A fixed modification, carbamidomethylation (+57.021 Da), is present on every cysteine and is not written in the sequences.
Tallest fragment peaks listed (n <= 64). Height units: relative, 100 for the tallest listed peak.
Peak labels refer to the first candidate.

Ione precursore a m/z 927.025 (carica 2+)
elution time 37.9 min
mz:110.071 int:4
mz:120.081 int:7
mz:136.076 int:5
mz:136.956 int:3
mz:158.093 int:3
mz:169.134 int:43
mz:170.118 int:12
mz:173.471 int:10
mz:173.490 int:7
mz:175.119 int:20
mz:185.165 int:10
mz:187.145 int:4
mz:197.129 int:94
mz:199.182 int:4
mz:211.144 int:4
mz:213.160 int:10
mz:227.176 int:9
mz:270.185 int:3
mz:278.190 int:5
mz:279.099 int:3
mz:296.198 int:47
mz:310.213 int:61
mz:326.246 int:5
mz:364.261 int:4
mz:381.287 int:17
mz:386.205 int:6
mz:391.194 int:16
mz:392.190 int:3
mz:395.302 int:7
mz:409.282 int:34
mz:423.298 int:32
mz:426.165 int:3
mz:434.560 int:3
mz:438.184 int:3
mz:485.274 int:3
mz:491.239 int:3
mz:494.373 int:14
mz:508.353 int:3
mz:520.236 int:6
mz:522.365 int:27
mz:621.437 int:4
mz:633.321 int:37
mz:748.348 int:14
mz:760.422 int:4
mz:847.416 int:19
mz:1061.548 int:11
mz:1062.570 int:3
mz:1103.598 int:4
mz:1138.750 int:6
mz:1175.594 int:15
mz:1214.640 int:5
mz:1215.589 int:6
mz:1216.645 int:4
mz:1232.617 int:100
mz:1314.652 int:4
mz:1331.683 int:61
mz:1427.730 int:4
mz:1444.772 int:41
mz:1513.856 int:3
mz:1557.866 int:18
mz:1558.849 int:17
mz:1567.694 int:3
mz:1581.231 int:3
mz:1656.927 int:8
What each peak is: y10 (1232.617); b2 (197.129); y11 (1331.683); internal-PVI (310.213); b3 (296.198); a2 (169.134); y12 (1444.772); y5 (633.321); b4 (409.282); internal-PVIL (423.298); b5 (522.365); y1 (175.119); y7 (847.416); y13 (1557.866); a4 (381.287); y3 (391.194); y9 (1175.594); y6 (748.348); a5 (494.373); y8 (1061.548); internal-VI-CO (185.165); internal-VI (213.160); internal-IL (227.176); y14 (1656.927); y10-NH3 (1215.589); internal-GNK[hydroxyisobutyryl] (386.205); y4 (520.236); b3-H2O (278.190); internal-VIL (326.246); internal-IL-CO (199.182); b6 (621.437); y12-NH3 (1427.730); y11-NH3 (1314.652); internal-VGNK[hydroxyisobutyryl] (485.274); y1-NH3 (158.093)
Likeliest peptide: VPVILVGNK[hydroxyisobutyryl]VDLESER
Probability correct: 90%
Next best: none in contention
Molecular formula: C82H141N21O27; Share of listed intensity explained: 85%; Organism: Mus musculus; Measured neutral mass: 1852.035 Da

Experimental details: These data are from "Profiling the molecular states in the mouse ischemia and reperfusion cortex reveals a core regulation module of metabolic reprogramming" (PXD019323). The sample under study is from Mus musculus. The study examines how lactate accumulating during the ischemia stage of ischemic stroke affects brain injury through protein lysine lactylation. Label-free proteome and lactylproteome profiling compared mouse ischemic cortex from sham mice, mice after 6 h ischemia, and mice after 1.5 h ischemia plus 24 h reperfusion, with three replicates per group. Brain tissue lysed in 8 M urea, reduced, alkylated, trypsin digested; lactylpeptides enriched with pan anti-lactyllysine antibody beads; nanoLC (EASY-nLC 1000, 15 cm C18) on Q Exactive Plus, DDA top 12. Cleavage enzyme: trypsin. The measurements used Q Exactive Plus as the mass spectrometer and HCD for fragmentation.